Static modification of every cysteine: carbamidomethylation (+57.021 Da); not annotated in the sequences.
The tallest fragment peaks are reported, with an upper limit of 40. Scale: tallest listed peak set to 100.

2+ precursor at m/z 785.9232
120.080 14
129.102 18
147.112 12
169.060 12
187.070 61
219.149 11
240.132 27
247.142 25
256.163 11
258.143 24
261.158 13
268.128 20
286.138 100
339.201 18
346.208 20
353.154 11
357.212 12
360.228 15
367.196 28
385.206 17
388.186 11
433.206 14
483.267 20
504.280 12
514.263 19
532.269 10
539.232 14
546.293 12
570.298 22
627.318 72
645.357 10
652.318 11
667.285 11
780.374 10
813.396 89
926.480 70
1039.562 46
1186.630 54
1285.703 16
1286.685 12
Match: EGVVFLLWGSHAQK [0.99]
Modified residues: none
Theoretical neutral mass: 1569.8304 Da
Mass error: +0.9 ppm
Assigned peaks:
F immonium 120.080
y1-18 129.102
y1 147.112
b2-18 169.060
b2 187.070
internal VF-28 219.149
internal VF 247.142
internal GVV 256.163
a3 258.143
internal FL 261.158
b3-18 268.128
b3 286.138
y3 346.208
internal GSHA 353.154
a4 357.212
internal VFL 360.228
b4-18 367.196
b4 385.206
y4 483.267
a5 504.280
b5-18 514.263
b5 532.269
y5 570.298
y6 627.318
b6 645.357
y7 813.396
y8 926.480
y9 1039.562
y10 1186.630
y11 1285.703

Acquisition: Protein cleavage by trypsin. The instrument used was Q Exactive HF-X.